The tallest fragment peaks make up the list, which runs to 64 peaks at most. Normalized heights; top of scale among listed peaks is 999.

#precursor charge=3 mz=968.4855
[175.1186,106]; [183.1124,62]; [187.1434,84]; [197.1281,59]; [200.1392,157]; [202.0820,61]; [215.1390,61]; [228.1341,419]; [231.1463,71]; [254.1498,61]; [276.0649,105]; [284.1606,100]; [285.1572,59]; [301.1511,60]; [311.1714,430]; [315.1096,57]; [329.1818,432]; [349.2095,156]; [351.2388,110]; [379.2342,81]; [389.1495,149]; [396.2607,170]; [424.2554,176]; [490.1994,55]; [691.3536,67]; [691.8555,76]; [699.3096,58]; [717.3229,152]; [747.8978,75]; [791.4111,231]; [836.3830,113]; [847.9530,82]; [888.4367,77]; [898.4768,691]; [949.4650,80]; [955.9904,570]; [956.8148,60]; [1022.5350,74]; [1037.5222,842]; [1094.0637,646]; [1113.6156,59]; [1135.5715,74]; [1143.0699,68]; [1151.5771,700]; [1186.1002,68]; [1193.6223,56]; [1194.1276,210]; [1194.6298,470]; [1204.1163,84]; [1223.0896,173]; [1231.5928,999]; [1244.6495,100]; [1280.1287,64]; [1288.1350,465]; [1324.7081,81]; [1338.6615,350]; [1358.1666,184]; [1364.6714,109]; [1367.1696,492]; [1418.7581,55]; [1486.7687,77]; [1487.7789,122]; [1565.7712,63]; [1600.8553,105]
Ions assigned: 175.1186: y1 +R, 691.3536: y11++, 747.8978: y12++ +I, 791.4111: y13++ +S, 847.9530: y14++ +L, 898.4768: y15++ +T, 955.9904: y16++ +D, 1037.5222: y17++ +Y, 1094.0637: y18++ +L, 1151.5771: y19++ +D, 1231.5928: y20++ +C[Carbamidomethyl], 1288.1350: y21++ +L, 1338.6615: y22++ +T, 1367.1696: y23++ +G, 228.1341: b2 +[Carbamidomethyl]-LG, 329.1818: b3 +T, 717.3229: b6 +LC[Carbamidomethyl]D, 836.3830: y6-NH3, 949.4650: y7-NH3, 1135.5715: y9-NH3, 1364.6714: y11-NH3, 1143.0699: y19-NH3++, 1223.0896: y20-NH3++, 1358.1666: y23-H2O++, 311.1714: b3-H2O, 424.2554: b4-H2O, 699.3096: b6-H2O, 200.1392: a2, 187.1434: int TL-CO, 197.1281: int TL-H2O, 215.1390: int TL, 276.0649: int C[Carbamidomethyl]D, 389.1495: int LC[Carbamidomethyl]D, 490.1994: int TLC[Carbamidomethyl]D, 691.8555: y11++ isotope
Candidates, best first:
1. [Carbamidomethyl]-LGTLC[Carbamidomethyl]DLYDTLSITQSVIFC[Carbamidomethyl]NTRR (90%)
Modified residues: carbamidomethylation on the N-terminus, carbamidomethylation on C5 and carbamidomethylation on C20
Elemental formula: C124H203N35O41S2
Theoretical neutral mass: 2902.4317 Da
Mass error: +1.0 ppm
Bonds covered: 14 of 23
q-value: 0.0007

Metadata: Derived from Drosophila melanogaster. Experimental condition: material: ovary; genotype: transgenic Zucchini-TurboID; treatment: bait: Zucchini-TurboID; extract: streptavidin-enriched biotinylated peptides. Digest: trypsin. Peptides were fragmented with HCD and the spectra were recorded on Orbitrap Eclipse.